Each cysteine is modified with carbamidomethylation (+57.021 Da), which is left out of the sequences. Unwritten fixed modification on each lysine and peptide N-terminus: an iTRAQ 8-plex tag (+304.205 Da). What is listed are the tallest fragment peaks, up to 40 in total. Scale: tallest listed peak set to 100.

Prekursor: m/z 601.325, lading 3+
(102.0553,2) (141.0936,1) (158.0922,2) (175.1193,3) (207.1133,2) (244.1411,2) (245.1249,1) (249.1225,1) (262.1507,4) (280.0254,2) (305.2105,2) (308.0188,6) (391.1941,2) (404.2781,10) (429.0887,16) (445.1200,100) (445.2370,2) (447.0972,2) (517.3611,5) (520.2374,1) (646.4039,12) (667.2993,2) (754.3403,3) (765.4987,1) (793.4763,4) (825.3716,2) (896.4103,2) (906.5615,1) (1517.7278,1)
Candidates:
1. VLEFLAASFEESR 0.99
Chemical formula: C75[13C]7H128N19[15N]O25 | Theoretical neutral mass: 1800.9565 Da | Share of listed intensity explained: 30% | Backbone bonds with an ion: 12 of 12 | Protein match: Periodic tryptophan protein 2 homolog (Pwp2, D3ZV54) | Position in protein: 804-816 | Neutral mass: 1800.953 Da | Order taken from the database: none
Fragment ions: 102.0553 Imm-E, 158.0922 y1-NH3, 175.1193 y1, 244.1411 y2-H2O, 245.1249 y2-NH3, 262.1507 y2, 305.2105 tag ion, 391.1941 y3, 404.2781 b1, 517.3611 b2, 520.2374 y4, 646.4039 b3, 667.2993 y5, 754.3403 y6, 793.4763 b4, 825.3716 y7, 896.4103 y8, 906.5615 b5

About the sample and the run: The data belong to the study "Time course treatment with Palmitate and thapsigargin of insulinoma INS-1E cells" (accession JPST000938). The sample material stems from Rattus rattus. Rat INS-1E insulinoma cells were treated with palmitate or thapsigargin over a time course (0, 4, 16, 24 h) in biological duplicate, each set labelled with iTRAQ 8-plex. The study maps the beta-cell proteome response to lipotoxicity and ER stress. The sample: material: INS-1E insulinoma cells; strain: INS-1E. The digestion used trypsin. Fragmentation was carried out by HCD, with LTQ Orbitrap Velos as the instrument.